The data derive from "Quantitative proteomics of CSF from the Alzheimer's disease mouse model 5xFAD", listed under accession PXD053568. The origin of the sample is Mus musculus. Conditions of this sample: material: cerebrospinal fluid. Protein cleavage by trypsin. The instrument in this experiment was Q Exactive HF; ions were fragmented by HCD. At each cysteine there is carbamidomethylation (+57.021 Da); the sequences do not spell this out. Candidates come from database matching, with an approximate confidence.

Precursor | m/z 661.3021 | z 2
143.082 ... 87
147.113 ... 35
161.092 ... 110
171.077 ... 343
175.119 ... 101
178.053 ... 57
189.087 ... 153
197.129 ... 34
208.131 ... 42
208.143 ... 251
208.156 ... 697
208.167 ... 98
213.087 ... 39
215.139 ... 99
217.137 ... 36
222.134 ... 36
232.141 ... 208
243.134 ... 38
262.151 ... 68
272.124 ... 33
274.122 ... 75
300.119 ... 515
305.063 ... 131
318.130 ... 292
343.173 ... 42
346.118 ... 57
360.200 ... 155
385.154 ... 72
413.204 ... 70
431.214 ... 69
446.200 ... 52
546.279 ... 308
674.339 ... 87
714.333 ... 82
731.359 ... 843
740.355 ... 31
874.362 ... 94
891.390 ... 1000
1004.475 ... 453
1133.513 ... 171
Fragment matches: a2 = 161.092, b2-H2O = 171.077, y1 = 175.119, b2 = 189.087, int. EL-CO = 215.139, y2 = 232.141, int. EL = 243.134, int. LC = 274.122, b3-H2O = 300.119, b3 = 318.130, y3-NH3 = 343.173, int. CGQ = 346.118, y3 = 360.200, b4-H2O = 413.204, b4 = 431.214, y7^2 = 446.200, y4 = 546.279, y5 = 674.339, y6-NH3 = 714.333, y6 = 731.359, y7-NH3 = 874.362, y7 = 891.390, y8 = 1004.475, y9 = 1133.513
Possible sequences:
- STELCGQWQGR: high
PTMs: only the fixed ones; Molecular formula: C54H84N18O19S; Precursor error: +1.2 ppm; Share of listed intensity explained: 76%; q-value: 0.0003; Organism: Mus musculus; Stretches of unproven order: S1-T2